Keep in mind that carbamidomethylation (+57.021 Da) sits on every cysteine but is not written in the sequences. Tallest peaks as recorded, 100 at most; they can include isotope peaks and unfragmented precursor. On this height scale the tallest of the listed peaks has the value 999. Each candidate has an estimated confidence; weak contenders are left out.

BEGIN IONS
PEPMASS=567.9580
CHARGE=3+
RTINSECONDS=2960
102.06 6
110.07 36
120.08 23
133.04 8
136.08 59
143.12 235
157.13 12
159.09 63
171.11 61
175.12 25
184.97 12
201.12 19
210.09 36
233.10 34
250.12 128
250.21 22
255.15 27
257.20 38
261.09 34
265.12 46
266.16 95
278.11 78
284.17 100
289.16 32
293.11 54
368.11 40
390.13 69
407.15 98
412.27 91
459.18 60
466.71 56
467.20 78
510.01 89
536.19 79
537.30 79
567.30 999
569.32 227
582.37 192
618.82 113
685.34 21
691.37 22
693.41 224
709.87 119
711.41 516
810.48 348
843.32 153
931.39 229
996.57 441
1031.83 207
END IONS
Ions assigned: 284.17 y2+ +HK, 412.27 y3+ +K, 582.37 y5+ +GL, 711.41 y6+ +E, 810.48 y7+ +V, 996.57 y8+ +W, 171.11 b2+ +GL, 266.16 y2-H2O+, 693.41 y6-H2O+, 618.82 y10-H2O++, 143.12 a2+, 250.12 int NY-CO, 265.12 int YE-CO, 278.11 int NY, 293.11 int YE, 407.15 int NYE, 102.06 Imm-E, 110.07 Imm-H, 136.08 Imm-Y, 159.09 Imm-W
Shortlist:
- GLNYEEWVEGLKHK [0.99]
Mods: none
Molecular formula: C78H116N20O23
Theoretical neutral mass: 1700.8522 Da
Precursor error: -0.0 ppm
Bond coverage: 7 of 13
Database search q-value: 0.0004
Observed mass: 1700.852 Da
Stretches of unproven order: G1-L2, N3-E6, G10-L11, H13-K14

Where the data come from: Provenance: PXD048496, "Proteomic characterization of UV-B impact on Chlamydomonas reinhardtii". The sample was sourced from Chlamydomonas reinhardtii. Sample details: material: cells, membrane-enriched pellet; treatment: control (UV-B blocked); time: 16 h; medium: High Salt Medium. Protease: trypsin. Instrument for these spectra: Q Exactive HF.